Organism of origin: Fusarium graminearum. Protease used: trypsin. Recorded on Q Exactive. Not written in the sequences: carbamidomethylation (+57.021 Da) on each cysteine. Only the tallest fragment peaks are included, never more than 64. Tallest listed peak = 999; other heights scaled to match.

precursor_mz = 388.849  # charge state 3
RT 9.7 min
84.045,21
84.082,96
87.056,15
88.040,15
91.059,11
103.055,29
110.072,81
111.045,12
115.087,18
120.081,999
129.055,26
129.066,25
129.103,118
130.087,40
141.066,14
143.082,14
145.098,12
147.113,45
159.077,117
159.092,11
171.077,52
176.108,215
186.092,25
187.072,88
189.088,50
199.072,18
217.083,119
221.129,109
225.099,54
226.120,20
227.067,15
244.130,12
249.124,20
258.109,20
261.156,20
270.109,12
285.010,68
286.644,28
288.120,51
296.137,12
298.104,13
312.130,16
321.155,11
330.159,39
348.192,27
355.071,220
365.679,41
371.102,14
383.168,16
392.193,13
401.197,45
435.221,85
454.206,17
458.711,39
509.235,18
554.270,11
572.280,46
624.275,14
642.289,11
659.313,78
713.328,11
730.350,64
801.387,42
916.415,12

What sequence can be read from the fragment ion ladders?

Neutral precursor mass: 1163.525 Da, from m/z 388.849 at charge 3+.

y ions: C-terminus first, starting mass water plus a proton (19.018):
y1 147.113: +128.095 = K
y2 261.156: +114.043 = N
y3 348.192: +87.036 = S
y4 435.221: +87.029 = S
y5 572.280: +137.059 = H
y6 659.313: +87.033 = S
y7 730.350: +71.037 = A
y8 801.387: +71.037 = A
y9 916.415: +115.028 = D
Gap between the last y ion and the whole peptide (MH+): 248.12 = possibly F + T (order not shown)

Partial sequence: <248.12>DAASHSSNK.

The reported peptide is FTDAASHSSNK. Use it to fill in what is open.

248.12: FT, 248.116 by calculation
Calculated mass 1163.521 Da; observed 1163.525 Da.

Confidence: confident
Annotated peaks:
imm(K-NH3)	84.08
imm(N)	87.06
imm(D)	88.04
imm(H)	110.07
int. AA-CO	115.09
imm(F)	120.08
y1-H2O	129.10
y1-NH3	130.09
int. AS-H2O	141.07
int. AA	143.08
y1	147.11
int. AS	159.08
int. DA	187.07
int. TD-CO	189.09
int. TD-H2O	199.07
int. TD	217.08
a2	221.13
int. SH	225.10
y2-NH3	244.13
b2	249.12
int. DAA	258.11
y2	261.16
int. TDA-H2O	270.11
y5²⁺	286.64
int. TDA	288.12
int. ASH	296.14
int. SHS	312.13
y6-H2O²⁺	321.16
y6²⁺	330.16
y3	348.19
y7²⁺	365.68
int. ASHS	383.17
y8-H2O²⁺	392.19
y8²⁺	401.20
y4	435.22
y9²⁺	458.71
y10²⁺	509.24
y5-H2O	554.27
y5	572.28
y6-NH3	642.29
y6	659.31
y7-NH3	713.33
y7	730.35
y8	801.39
y9	916.42